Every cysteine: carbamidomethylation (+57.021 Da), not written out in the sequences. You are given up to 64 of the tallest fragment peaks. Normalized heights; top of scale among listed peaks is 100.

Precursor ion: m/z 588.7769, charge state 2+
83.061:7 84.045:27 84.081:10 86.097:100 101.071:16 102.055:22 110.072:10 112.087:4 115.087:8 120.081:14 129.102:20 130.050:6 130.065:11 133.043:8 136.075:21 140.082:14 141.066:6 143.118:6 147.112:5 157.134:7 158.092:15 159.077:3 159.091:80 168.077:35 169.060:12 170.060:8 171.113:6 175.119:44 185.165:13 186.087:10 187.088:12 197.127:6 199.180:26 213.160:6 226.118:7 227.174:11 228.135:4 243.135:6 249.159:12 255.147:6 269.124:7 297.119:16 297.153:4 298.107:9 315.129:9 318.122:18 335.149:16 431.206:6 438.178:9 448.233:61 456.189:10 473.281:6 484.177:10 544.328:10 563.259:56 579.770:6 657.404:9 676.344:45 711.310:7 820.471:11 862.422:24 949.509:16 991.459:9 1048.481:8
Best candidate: QGEWLDLCR (99%)
Molecular formula: C50H77N15O16S; Mass error: -0.1 ppm; Explained intensity: 65%; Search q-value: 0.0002; Neutral mass: 1175.539 Da; Residues whose order the peaks leave open: none
Interpreted peaks:
84.045 Imm-E-H2O
86.097 Imm-L/I
101.071 a1
102.055 Imm-E
112.087 Imm-R-NH3
133.043 Imm-C(cam)
158.092 a2
159.091 Imm-W
168.077 b2-H2O
169.060 b2-NH3
175.119 y1
186.087 b2
297.119 b3-H2O
298.107 b3-NH3
315.129 b3
318.122 y2-NH3
335.149 y2
431.206 y3-NH3
448.233 y3
484.177 b4-NH3
563.259 y4
579.770 precursor-H2O^2
676.344 y5
711.310 b6-H2O
862.422 y6
991.459 y7
1048.481 y8
Probably co-isolated: ILEYLAVQAR/2 at m/z 588.34, with b2 227.174, y4 473.281, y6 657.404, y7 820.471, y8 949.509

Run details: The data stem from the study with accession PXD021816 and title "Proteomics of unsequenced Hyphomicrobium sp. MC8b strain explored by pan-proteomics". Sample origin: Hyphomicrobium sp. MC8b. Recorded for this sample: strain: MC8b; material: cells; medium: mineral minimal medium; time: exponential phase; genome: PRJEB40967. Protease used: trypsin. Instrument | Q Exactive HF.